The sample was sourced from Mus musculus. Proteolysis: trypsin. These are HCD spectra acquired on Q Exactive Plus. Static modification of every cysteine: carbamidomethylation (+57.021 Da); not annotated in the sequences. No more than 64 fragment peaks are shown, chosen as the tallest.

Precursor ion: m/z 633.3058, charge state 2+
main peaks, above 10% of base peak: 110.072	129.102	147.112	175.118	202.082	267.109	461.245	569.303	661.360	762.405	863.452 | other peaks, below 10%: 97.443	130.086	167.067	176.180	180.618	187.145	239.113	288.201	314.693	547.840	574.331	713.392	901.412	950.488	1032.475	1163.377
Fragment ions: b2 = 202.082; y7 = 762.405; y8 = 863.452; y4 = 461.245; y6 = 661.360; y1 = 175.118; y5 = 574.331; y9 = 950.488
Interpretation: SNNSTTSISQAR (prob. 99%)
Bonds covered: 8 of 11
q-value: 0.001
Taxon: Mus musculus
Termini: one end was not made by the enzyme